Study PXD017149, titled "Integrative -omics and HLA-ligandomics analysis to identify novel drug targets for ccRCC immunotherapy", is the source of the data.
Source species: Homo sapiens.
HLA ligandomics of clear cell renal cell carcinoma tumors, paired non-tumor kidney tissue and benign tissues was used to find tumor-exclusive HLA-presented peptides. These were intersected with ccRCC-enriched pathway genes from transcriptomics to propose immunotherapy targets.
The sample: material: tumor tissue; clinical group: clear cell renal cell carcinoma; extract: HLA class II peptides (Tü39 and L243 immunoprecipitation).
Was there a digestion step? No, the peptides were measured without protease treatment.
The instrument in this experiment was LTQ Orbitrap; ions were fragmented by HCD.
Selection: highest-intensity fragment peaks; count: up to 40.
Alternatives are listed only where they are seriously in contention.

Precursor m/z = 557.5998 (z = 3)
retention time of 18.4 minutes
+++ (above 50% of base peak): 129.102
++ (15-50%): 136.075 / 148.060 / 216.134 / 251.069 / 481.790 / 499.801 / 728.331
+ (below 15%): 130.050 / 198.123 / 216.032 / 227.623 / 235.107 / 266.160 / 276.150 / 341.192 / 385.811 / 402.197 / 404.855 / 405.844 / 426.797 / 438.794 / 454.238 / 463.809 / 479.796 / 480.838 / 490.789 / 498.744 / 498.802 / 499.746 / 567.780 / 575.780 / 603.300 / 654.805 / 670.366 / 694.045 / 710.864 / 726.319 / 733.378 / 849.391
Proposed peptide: SKADYEKHKVYACE (90%)
PTMs: none; Formula: C73H111N19O24S; Mass error: +0.3 ppm; Bonds covered: 5 of 13; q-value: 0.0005; Measured neutral mass: 1669.778 Da; Residues the ladder does not order: S1-K2, A3-D4, Y5-K7, H8-A12
Explained peaks:
- 130.050: y1-H2O+
- 136.075: imm Y
- 148.060: y1+
- 198.123: b2-H2O+
- 216.134: b2+
- 251.069: y2+
- 402.197: b4+
- 710.864: b12++
- 728.331: y12++
- 849.391: y7+